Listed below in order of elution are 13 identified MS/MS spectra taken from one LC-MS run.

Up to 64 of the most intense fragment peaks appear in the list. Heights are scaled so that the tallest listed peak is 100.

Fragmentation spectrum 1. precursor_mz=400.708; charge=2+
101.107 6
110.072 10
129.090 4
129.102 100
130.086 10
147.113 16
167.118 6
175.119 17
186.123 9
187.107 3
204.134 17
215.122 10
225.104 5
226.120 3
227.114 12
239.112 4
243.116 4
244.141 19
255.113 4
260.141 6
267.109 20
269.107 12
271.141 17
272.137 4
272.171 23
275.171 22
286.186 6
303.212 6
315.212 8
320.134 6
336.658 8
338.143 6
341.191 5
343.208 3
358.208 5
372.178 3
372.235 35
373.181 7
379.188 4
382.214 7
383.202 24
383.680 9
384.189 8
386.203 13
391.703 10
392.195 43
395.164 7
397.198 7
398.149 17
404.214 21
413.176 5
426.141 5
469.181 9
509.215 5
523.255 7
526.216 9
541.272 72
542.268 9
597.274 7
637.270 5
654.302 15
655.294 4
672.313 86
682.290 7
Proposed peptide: KMHEAGK
Est. probability: 99%
Other possibilities: -
Formula: C33H57N11O10S | Calculated monoisotopic mass: 799.4011 Da | Measured neutral mass: 799.401 Da
Fragment matches:
- 147.11: y1
- 204.13: y2
- 275.17: y3
- 404.21: y4
- 541.27: y5
- 271.14: y5(2+)
- 672.31: y6
- 336.66: y6(2+)
- 260.14: b2
- 397.20: b3
- 597.27: b5
- 654.30: b6
- 129.10: y1-H2O
- 130.09: y1-NH3
- 186.12: y2-H2O
- 187.11: y2-NH3
- 386.20: y4-H2O
- 523.26: y5-H2O
- 655.29: y6-NH3
- 243.12: b2-NH3
- 379.19: b3-H2O
- 509.22: b4-NH3
- 255.11: b4-NH3(2+)
- 637.27: b6-NH3
- 101.11: a1
- 391.70: parent-H2O(2+)
- 392.20: parent-NH3(2+)
- 239.11: internal-HE-CO
- 267.11: internal-HE
- 269.11: internal-MH
- 320.13: internal-HEA-H2O
- 338.14: internal-HEA
- 395.16: internal-HEAG
- 398.15: internal-MHE
- 110.07: immonium H

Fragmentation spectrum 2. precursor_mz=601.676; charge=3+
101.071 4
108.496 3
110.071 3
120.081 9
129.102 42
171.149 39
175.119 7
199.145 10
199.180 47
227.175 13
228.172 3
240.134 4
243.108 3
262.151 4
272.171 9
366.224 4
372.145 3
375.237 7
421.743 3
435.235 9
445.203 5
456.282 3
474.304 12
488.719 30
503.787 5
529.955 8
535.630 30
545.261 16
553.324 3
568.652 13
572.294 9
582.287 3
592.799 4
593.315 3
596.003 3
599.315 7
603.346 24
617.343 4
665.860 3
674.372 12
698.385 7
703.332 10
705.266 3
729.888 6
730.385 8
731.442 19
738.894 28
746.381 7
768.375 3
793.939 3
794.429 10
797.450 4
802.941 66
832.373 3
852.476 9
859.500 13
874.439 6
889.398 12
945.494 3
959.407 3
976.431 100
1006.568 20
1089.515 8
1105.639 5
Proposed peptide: VVKENQVFQKEVISR
Est. probability: 99%
Other possibilities: -
Formula: C80H135N23O24 | Calculated monoisotopic mass: 1802.0050 Da | Measured neutral mass: 1802.006 Da
Fragment matches:
- 175.12: y1
- 262.15: y2
- 375.24: y3
- 474.30: y4
- 603.35: y5
- 731.44: y6
- 366.22: y6(2+)
- 859.50: y7
- 1006.57: y8
- 503.79: y8(2+)
- 1105.64: y9
- 553.32: y9(2+)
- 674.37: y11(2+)
- 738.89: y12(2+)
- 802.94: y13(2+)
- 535.63: y13(3+)
- 852.48: y14(2+)
- 568.65: y14(3+)
- 199.15: b2
- 456.28: b4
- 698.39: b6
- 797.45: b7
- 421.74: y7-NH3(2+)
- 665.86: y11-NH3(2+)
- 729.89: y12-H2O(2+)
- 730.39: y12-NH3(2+)
- 793.94: y13-H2O(2+)
- 794.43: y13-NH3(2+)
- 171.15: a2
- 596.00: parent-NH3(3+)
- 228.17: internal-VK
- 243.11: internal-NQ
- 101.07: immonium Q
- 120.08: immonium F
Looks chimeric with: IISGEMHYPR [z=2] - b2 227.18, y2 272.17, y3 435.24, y4 572.29, y5 703.33, b7 768.38, y6 832.37, y7 889.40, y8 976.43, y9 1089.52

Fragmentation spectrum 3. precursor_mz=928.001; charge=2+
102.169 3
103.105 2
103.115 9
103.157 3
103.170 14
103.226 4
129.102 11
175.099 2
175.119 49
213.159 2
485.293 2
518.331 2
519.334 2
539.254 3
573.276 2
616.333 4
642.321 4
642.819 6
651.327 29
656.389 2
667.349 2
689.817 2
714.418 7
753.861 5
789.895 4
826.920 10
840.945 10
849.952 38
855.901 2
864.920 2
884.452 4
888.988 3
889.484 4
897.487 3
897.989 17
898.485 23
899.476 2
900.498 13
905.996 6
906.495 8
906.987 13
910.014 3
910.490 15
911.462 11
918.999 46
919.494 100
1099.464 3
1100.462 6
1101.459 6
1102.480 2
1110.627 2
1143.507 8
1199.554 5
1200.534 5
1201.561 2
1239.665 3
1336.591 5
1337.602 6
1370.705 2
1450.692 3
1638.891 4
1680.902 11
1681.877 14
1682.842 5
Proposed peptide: VIIIDQNTGREMPGRR
Est. probability: 90%
Other possibilities: -
Formula: C77H135N27O24S | Calculated monoisotopic mass: 1853.9894 Da | Measured neutral mass: 1853.987 Da
Fragment matches:
- 175.12: y1
- 485.29: y4
- 616.33: y5
- 651.33: y11(2+)
- 213.16: b2
- 1110.63: b10
- 1239.67: b11
- 1370.71: b12
- 840.95: b15(2+)
- 884.45: y7-NH3
- 642.32: y11-H2O(2+)
- 642.82: y11-NH3(2+)
- 919.00: parent-H2O(2+)
- 919.49: parent-NH3(2+)

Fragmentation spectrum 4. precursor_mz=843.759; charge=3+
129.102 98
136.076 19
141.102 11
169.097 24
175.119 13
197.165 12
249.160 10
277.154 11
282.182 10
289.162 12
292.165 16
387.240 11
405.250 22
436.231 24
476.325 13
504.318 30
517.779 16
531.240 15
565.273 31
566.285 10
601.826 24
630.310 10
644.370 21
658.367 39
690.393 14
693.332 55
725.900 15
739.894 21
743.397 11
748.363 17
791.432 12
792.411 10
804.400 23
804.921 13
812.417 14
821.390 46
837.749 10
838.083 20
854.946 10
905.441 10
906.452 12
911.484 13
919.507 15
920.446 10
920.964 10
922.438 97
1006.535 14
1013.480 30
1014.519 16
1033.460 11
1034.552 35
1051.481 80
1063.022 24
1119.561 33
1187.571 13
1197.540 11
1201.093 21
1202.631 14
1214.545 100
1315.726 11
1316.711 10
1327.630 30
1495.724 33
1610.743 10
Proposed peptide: KYLVGETKDPALYETQQEFNR
Est. probability: 99%
Other possibilities: -
Formula: C113H173N29O37 | Calculated monoisotopic mass: 2528.2547 Da | Measured neutral mass: 2528.255 Da
Fragment matches:
- 175.12: y1
- 289.16: y2
- 436.23: y3
- 565.27: y4
- 693.33: y5
- 821.39: y6
- 922.44: y7
- 1051.48: y8
- 1214.55: y9
- 1327.63: y10
- 1495.72: y12
- 748.36: y12(2+)
- 1610.74: y13
- 920.45: y15(2+)
- 1013.48: y17(2+)
- 1063.02: y18(2+)
- 1119.56: y19(2+)
- 1201.09: y20(2+)
- 292.17: b2
- 405.25: b3
- 504.32: b4
- 791.43: b7
- 1034.55: b9
- 517.78: b9(2+)
- 601.83: b11(2+)
- 1315.73: b12
- 658.37: b12(2+)
- 739.89: b13(2+)
- 854.95: b15(2+)
- 387.24: b3-H2O
- 476.33: a4
- 837.75: parent-H2O(3+)
- 838.08: parent-NH3(3+)
- 141.10: internal-PA-CO
- 169.10: internal-PA
- 249.16: internal-YL-CO
- 277.15: internal-YL
- 282.18: internal-PAL
- 136.08: immonium Y

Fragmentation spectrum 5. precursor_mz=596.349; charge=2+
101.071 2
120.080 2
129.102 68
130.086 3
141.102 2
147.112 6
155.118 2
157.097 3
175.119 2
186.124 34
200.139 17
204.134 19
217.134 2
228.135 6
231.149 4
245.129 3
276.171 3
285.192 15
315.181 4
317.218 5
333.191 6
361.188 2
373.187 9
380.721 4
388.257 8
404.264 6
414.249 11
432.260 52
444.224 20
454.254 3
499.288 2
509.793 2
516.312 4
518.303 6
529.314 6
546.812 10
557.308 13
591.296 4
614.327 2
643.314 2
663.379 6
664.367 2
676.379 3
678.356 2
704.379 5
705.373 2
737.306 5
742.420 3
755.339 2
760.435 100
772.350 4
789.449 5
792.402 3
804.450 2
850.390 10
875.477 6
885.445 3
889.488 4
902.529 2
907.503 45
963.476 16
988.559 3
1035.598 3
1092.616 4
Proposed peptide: VGKFPFQAIGK
Est. probability: 99%
Other possibilities: -
Formula: C58H90N14O13 | Calculated monoisotopic mass: 1190.6812 Da | Measured neutral mass: 1190.683 Da
Fragment matches:
- 147.11: y1
- 204.13: y2
- 317.22: y3
- 388.26: y4
- 516.31: y5
- 663.38: y6
- 760.44: y7
- 380.72: y7(2+)
- 907.50: y8
- 454.25: y8(2+)
- 1035.60: y9
- 518.30: y9(2+)
- 1092.62: y10
- 546.81: y10(2+)
- 157.10: b2
- 285.19: b3
- 432.26: b4
- 529.31: b5
- 676.38: b6
- 875.48: b8
- 988.56: b9
- 130.09: y1-NH3
- 186.12: y2-H2O
- 499.29: y5-NH3
- 509.79: y9-NH3(2+)
- 414.25: b4-H2O
- 129.10: a2
- 404.26: a4
- 217.13: internal-FP-CO
- 245.13: internal-FP
- 276.17: internal-KF
- 333.19: internal-GKF
- 373.19: internal-PFQ
- 444.22: internal-PFQA
- 557.31: internal-PFQAI
- 614.33: internal-PFQAIG
- 101.07: immonium Q
- 120.08: immonium F

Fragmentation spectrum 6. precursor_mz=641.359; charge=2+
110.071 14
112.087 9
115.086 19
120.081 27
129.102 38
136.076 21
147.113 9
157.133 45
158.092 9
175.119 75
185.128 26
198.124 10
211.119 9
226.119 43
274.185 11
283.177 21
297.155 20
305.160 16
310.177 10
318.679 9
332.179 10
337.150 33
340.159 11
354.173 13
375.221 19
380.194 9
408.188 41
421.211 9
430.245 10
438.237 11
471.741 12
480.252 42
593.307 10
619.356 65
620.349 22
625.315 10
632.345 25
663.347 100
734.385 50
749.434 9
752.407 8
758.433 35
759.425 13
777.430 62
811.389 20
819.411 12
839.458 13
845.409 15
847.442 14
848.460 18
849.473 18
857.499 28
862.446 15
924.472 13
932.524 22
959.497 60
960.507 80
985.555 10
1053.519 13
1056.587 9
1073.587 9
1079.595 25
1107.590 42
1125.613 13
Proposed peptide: (pyro)-QPAGAVRPSIFR
Est. probability: 90%
Other possibilities: -
Formula: C58H92N18O15 | Calculated monoisotopic mass: 1280.6990 Da | Measured neutral mass: 1280.703 Da
Fragment matches:
- 175.12: y1
- 619.36: y5
- 337.15: b4
- 408.19: b5
- 332.18: b7(2+)
- 847.44: b9
- 1107.59: b11
- 158.09: y1-NH3
- 305.16: y2-NH3
- 758.43: y6-NH3
- 857.50: y7-NH3
- 985.56: y9-NH3
- 1056.59: y10-NH3
- 380.19: a5
- 1079.60: a11
- 632.35: parent-H2O(2+)
- 226.12: internal-PAG
- 297.16: internal-PAGA
- 112.09: immonium R-NH3
- 120.08: immonium F
Looks chimeric with: LAPGKFYALPQAPQQYK [z=3] - y1 147.11, b2 185.13, y2 310.18, y3 438.24, y5 663.35, y6 734.39, b7 777.43, b8 848.46, y7 862.45, y8 959.50

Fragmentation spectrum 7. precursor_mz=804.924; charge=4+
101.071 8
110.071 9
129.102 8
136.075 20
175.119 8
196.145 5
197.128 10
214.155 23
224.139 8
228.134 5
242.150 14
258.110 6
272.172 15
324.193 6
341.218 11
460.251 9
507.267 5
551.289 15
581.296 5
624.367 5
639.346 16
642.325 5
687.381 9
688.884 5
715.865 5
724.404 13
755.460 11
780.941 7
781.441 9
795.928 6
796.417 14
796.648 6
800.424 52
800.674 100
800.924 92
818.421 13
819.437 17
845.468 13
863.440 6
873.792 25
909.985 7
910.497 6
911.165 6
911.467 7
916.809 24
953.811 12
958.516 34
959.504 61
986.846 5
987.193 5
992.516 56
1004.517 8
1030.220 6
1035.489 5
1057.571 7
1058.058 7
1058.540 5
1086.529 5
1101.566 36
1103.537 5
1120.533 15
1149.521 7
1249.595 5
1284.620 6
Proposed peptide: QLVQEYGREPTPEEIAEEIHLPVERVR
Est. probability: 99%
Other possibilities: -
Formula: C141H226N40O46 | Calculated monoisotopic mass: 3215.6575 Da | Measured neutral mass: 3215.667 Da
Fragment matches:
- 175.12: y1
- 755.46: y6
- 624.37: y10(2+)
- 688.88: y11(2+)
- 724.40: y12(2+)
- 780.94: y13(2+)
- 845.47: y14(2+)
- 909.99: y15(2+)
- 958.52: y16(2+)
- 639.35: y16(3+)
- 1057.57: y18(2+)
- 800.42: y20(3+)
- 819.44: y21(3+)
- 873.79: y22(3+)
- 916.81: y23(3+)
- 959.50: y24(3+)
- 992.52: y25(3+)
- 1030.22: y26(3+)
- 242.15: b2
- 341.22: b3
- 1103.54: b9
- 224.14: b2-H2O
- 324.19: b3-NH3
- 581.30: b5-NH3
- 1086.53: b9-NH3
- 1284.62: b11-NH3
- 642.33: b11-H2O(2+)
- 101.07: a1
- 214.16: a2
- 800.67: parent-NH3(4+)
- 197.13: internal-PV
- 228.13: internal-VQ
- 258.11: internal-QE
- 110.07: immonium H
- 136.08: immonium Y
- 781.44: y13(2+) isotope
- 800.92: parent-NH3(4+) isotope

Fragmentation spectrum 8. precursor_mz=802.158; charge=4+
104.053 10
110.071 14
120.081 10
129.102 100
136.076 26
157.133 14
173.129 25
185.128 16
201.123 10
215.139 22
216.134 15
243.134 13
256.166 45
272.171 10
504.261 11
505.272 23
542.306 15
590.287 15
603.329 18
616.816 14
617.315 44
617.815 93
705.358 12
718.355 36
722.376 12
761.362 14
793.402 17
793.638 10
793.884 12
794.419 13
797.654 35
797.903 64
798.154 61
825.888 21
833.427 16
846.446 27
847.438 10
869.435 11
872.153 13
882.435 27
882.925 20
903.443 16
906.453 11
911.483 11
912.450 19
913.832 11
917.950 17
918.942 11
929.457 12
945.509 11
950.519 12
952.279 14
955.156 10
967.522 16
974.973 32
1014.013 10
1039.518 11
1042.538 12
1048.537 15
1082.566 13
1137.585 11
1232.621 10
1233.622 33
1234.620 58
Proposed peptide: ELTKQEAEISKNALELNDMCVKDVMTPR
Est. probability: 99%
Other possibilities: -
Formula: C134H229N37O47S3 | Calculated monoisotopic mass: 3204.5829 Da | Measured neutral mass: 3204.603 Da
Fragment matches:
- 272.17: y2
- 504.26: y4
- 603.33: y5
- 718.36: y6
- 846.45: y7
- 945.51: y8
- 1048.54: y9
- 590.29: y10(2+)
- 761.36: y13(2+)
- 825.89: y14(2+)
- 882.44: y15(2+)
- 917.95: y16(2+)
- 974.97: y17(2+)
- 869.44: y23(3+)
- 243.13: b2
- 929.46: b8
- 1042.54: b9
- 1014.01: b18(2+)
- 215.14: a2
- 797.65: parent-H2O(4+)
- 797.90: parent-NH3(4+)
- 104.05: immonium M
- 798.15: parent-NH3(4+) isotope

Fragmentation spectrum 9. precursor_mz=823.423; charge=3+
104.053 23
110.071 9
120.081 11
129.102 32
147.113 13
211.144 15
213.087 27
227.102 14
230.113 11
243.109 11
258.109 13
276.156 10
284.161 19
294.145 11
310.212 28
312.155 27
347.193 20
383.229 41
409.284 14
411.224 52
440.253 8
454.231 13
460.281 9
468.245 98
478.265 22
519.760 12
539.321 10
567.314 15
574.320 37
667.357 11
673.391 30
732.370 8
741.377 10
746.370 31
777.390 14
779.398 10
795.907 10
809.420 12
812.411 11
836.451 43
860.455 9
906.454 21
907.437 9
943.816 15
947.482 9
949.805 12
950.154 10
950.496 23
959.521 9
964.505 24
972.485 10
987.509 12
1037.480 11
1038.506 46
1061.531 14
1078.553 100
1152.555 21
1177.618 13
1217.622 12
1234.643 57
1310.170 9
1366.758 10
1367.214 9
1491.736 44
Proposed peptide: QEPDVPLVVPEINPEAAFNHPR
Est. probability: 90%
Other possibilities: -
Formula: C111H170N30O34 | Calculated monoisotopic mass: 2467.2496 Da | Measured neutral mass: 2467.247 Da
Fragment matches:
- 741.38: y6
- 812.41: y7
- 1038.51: y9
- 519.76: y9(2+)
- 1152.56: y10
- 1491.74: y13
- 746.37: y13(2+)
- 795.91: y14(2+)
- 950.50: y17(2+)
- 258.11: b2
- 779.40: b7
- 860.46: b8-H2O
- 959.52: b9-H2O
- 230.11: a2
- 310.21: internal-VPL
- 312.16: internal-PDV
- 409.28: internal-VPLV
- 454.23: internal-PEIN
- 110.07: immonium H
- 120.08: immonium F

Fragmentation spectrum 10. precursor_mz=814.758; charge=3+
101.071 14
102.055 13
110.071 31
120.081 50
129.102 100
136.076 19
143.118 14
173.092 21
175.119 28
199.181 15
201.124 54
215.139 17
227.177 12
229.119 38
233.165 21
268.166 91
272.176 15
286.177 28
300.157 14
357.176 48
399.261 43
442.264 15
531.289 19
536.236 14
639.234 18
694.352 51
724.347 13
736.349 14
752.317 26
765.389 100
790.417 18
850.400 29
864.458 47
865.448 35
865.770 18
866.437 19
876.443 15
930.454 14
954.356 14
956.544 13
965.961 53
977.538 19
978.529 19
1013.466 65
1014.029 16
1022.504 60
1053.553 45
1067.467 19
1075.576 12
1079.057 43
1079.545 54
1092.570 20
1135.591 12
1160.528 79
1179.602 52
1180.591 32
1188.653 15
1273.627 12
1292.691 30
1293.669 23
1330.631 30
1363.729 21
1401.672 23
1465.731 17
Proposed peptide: ATILIAEDDHAISDLVAYNLER
Est. probability: 99%
Other possibilities: -
Formula: C107H172N28O37 | Calculated monoisotopic mass: 2441.2438 Da | Measured neutral mass: 2441.252 Da
Fragment matches:
- 175.12: y1
- 531.29: y4
- 694.35: y5
- 765.39: y6
- 864.46: y7
- 977.54: y8
- 1092.57: y9
- 1179.60: y10
- 1292.69: y11
- 1363.73: y12
- 930.45: y16(2+)
- 965.96: y17(2+)
- 1022.50: y18(2+)
- 1079.06: y19(2+)
- 1135.59: y20(2+)
- 173.09: b2
- 286.18: b3
- 399.26: b4
- 1079.55: b10
- 1465.73: b14
- 268.17: b3-H2O
- 199.18: internal-IL-CO
- 201.12: internal-IS
- 215.14: internal-TI
- 227.18: internal-IL
- 102.06: immonium E
- 110.07: immonium H
- 136.08: immonium Y
Looks chimeric with: DIAGLFYNTVEMEK [z=2] - b2 229.12, b3 300.16, b4 357.18, y4 536.24, y7 850.40, y8 1013.47, y9 1160.53, y11 1330.63, y12 1401.67

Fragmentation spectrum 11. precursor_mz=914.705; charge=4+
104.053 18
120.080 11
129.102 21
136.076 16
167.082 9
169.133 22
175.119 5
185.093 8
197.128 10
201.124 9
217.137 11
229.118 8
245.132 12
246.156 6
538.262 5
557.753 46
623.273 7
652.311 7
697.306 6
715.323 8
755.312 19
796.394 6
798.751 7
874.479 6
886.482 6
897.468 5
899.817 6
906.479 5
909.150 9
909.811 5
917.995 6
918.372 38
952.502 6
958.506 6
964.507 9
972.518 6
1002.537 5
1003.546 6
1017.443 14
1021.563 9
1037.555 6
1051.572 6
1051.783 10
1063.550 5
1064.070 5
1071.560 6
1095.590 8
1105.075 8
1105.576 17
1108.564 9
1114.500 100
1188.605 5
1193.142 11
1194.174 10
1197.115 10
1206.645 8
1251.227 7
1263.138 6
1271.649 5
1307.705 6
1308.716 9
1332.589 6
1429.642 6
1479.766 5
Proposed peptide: LMYSAMVKLAEELKNISFGTPSMPVYCNYEAR
Est. probability: 90%
Other possibilities: -
Formula: C163H255N39O48S4 | Calculated monoisotopic mass: 3654.7595 Da | Measured neutral mass: 3654.791 Da
Fragment matches:
- 175.12: y1
- 246.16: y2
- 538.26: y4
- 652.31: y5
- 755.31: y6
- 918.37: y7
- 1017.44: y8
- 1114.50: y9
- 557.75: y9(2+)
- 623.27: y10(2+)
- 1332.59: y11
- 1429.64: y12
- 715.32: y12(2+)
- 245.13: b2
- 697.31: b6
- 1037.56: b9
- 1479.77: b13
- 918.00: b16(2+)
- 1063.55: b19(2+)
- 1271.65: b23(2+)
- 952.50: b17-H2O(2+)
- 1105.08: b20-H2O(2+)
- 1105.58: b20-NH3(2+)
- 1197.12: b22-H2O(2+)
- 1263.14: b23-NH3(2+)
- 217.14: a2
- 167.08: internal-PS-H2O
- 169.13: internal-PV-CO
- 185.09: internal-PS
- 197.13: internal-PV
- 201.12: internal-IS
- 104.05: immonium M
- 120.08: immonium F
- 136.08: immonium Y

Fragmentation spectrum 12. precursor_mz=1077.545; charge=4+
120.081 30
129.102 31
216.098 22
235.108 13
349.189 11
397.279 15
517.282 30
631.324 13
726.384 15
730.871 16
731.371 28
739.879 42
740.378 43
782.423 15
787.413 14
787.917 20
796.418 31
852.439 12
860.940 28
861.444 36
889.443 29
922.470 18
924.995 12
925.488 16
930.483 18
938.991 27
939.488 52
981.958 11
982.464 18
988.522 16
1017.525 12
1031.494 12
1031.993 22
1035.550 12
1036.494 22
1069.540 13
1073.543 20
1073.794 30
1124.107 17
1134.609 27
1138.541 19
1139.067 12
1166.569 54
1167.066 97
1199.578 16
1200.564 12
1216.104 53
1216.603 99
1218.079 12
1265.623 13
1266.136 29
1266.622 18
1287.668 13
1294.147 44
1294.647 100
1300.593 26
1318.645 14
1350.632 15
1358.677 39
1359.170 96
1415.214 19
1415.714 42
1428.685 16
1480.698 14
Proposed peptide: FSSQTKDKLVNTEIEGVVGNVVYEEIKTYFEENPAMAK
Est. probability: 90%
Other possibilities: -
Formula: C192H300N46O64S | Calculated monoisotopic mass: 4306.1355 Da | Measured neutral mass: 4306.151 Da
Fragment matches:
- 349.19: y3
- 517.28: y5
- 631.32: y6
- 1036.49: y9
- 1300.59: y11
- 1428.69: y12
- 981.96: y16(2+)
- 1031.49: y17(2+)
- 1166.57: y20(2+)
- 1216.10: y21(2+)
- 1265.62: y22(2+)
- 1294.15: y23(2+)
- 1358.68: y24(2+)
- 1415.21: y25(2+)
- 235.11: b2
- 922.47: b8
- 1035.55: b9
- 1134.61: b10
- 739.88: b13(2+)
- 796.42: b14(2+)
- 860.94: b15(2+)
- 889.44: b16(2+)
- 938.99: b17(2+)
- 988.52: b18(2+)
- 782.42: b22(3+)
- 129.10: y1-H2O
- 1017.53: b9-H2O
- 730.87: b13-H2O(2+)
- 731.37: b13-NH3(2+)
- 787.41: b14-H2O(2+)
- 787.92: b14-NH3(2+)
- 852.44: b15-NH3(2+)
- 930.48: b17-NH3(2+)
- 216.10: internal-SQ
- 120.08: immonium F
- 740.38: b13(2+) isotope
- 861.44: b15(2+) isotope
- 939.49: b17(2+) isotope
- 982.46: y16(2+) isotope
- 1031.99: y17(2+) isotope
- 1167.07: y20(2+) isotope
- 1216.60: y21(2+) isotope
- 1294.65: y23(2+) isotope
- 1359.17: y24(2+) isotope
- 1415.71: y25(2+) isotope

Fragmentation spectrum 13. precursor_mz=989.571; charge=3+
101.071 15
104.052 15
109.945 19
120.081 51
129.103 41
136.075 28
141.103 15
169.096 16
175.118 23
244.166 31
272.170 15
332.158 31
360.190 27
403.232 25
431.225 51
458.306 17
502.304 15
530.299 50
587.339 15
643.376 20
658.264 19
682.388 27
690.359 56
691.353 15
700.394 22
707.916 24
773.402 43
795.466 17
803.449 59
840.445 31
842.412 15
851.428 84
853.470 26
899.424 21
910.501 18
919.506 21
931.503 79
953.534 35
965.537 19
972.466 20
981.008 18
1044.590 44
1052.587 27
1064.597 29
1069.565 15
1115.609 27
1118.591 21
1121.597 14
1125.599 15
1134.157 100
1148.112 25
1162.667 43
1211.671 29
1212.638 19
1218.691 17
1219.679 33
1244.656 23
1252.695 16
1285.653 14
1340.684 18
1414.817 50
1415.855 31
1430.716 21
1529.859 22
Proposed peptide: APYVVLGPPAVFIIDPVSGELIKSLFPK
Est. probability: 90%
Other possibilities: -
Formula: C145H228N30O36 | Calculated monoisotopic mass: 2965.6933 Da | Measured neutral mass: 2965.691 Da
Fragment matches:
- 244.17: y2
- 1218.69: y11
- 1414.82: y13
- 707.92: y13(2+)
- 1529.86: y14
- 1134.16: y21(2+)
- 1162.67: y22(2+)
- 169.10: b2
- 332.16: b3
- 431.23: b4
- 530.30: b5
- 643.38: b6
- 700.39: b7
- 965.54: b10
- 1064.60: b11
- 1211.67: b12
- 129.10: y1-H2O
- 682.39: b7-H2O
- 141.10: a2
- 403.23: a4
- 360.19: internal-PYV
- 120.08: immonium F
- 136.08: immonium Y

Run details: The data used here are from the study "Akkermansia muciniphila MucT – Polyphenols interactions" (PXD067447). The sample material stems from Akkermansia muciniphila ATCC BAA-835. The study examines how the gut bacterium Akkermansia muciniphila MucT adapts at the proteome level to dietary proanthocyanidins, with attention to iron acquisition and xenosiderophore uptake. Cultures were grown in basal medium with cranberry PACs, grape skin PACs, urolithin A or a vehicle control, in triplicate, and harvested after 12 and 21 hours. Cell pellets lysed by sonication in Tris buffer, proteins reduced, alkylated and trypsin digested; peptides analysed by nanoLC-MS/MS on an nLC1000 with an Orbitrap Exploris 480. Sample conditions: strain: MucT (ATCC BAA-835); material: cells; medium: basal medium; treatment: vehicle control; time: 21 h. The digestion used trypsin. Run on Orbitrap Exploris 480, fragmented with HCD.